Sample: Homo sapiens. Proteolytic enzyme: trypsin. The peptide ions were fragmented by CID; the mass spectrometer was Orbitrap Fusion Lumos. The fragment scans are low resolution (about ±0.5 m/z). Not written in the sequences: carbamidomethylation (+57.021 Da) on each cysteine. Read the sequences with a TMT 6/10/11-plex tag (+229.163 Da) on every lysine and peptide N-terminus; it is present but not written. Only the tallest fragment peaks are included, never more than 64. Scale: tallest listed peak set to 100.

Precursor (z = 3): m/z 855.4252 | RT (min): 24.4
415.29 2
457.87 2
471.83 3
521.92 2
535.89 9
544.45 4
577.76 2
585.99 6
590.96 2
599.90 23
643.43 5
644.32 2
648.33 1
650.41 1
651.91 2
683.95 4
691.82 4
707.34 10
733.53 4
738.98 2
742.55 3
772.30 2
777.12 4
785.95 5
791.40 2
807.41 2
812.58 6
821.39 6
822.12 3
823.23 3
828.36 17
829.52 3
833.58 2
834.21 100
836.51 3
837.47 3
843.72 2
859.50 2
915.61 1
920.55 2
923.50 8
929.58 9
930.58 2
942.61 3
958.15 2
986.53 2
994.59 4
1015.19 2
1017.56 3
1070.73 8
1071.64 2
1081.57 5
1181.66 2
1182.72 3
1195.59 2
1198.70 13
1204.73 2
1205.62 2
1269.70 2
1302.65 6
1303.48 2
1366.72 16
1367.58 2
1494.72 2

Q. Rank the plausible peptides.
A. REEGQLQQPSTSASEGGGLM[Oxidation]TR (99%)

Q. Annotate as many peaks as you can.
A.
471.83 b6++
535.89 b7++
599.90 b8++
650.41 y6
683.95 y14++
707.34 y7
733.53 b11-H2O++
738.98 y15-H2O++
742.55 b11++
785.95 b12++
829.52 b5
836.51 y8
859.50 y17-H2O++
923.50 y9
929.58 b15++
942.61 b6
958.15 b16++
994.59 y10
1070.73 b7
1081.57 y11
1182.72 y12
1198.70 b8
1269.70 y13
1366.72 y14
1367.58 y14 M+1
1494.72 y15

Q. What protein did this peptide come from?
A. Probable E3 ubiquitin-protein ligase HERC1 (HERC1, Q15751), residues 1467 to 1488.

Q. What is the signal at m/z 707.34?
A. The ion at m/z 707.34 is y7, corresponding to the last 7 residues (GGGLMTR), charge 1+.

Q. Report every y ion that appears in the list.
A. y6, y7, y8, y9, y10, y11, y12, y13, y14 and y15.